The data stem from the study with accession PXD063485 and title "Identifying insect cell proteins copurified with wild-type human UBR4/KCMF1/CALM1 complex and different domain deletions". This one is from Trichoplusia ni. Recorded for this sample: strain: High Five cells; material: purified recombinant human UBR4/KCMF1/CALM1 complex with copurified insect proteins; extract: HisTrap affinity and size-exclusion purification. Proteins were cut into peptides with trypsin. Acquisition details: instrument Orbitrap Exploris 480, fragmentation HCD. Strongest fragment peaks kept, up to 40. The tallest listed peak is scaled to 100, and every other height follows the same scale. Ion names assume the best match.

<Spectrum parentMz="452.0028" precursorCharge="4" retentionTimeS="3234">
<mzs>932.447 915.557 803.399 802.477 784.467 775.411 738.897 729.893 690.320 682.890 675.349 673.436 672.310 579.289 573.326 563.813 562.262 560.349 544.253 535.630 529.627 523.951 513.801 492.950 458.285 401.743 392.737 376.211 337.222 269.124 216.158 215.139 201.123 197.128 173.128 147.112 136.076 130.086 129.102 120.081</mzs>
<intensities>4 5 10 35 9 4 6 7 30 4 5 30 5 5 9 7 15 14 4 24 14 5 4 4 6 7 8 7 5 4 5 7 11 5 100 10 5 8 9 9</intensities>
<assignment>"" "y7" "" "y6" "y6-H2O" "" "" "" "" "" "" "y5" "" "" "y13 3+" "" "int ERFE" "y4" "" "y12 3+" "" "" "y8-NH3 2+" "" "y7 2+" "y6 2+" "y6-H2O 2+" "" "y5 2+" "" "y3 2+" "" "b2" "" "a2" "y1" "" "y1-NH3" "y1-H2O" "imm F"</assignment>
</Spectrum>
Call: SLERFEQIELERKK
Confidence: very strong
Modifications: none | Elemental formula: C79H133N23O25 | Precursor mass error: -1.2 ppm | Matched intensity: 70% | Protein: Vacuolar protein sorting-associated protein 72 homolog (LOC113496967, A0A7E5VV77) | Species: Trichoplusia ni | Neutral mass: 1803.982 Da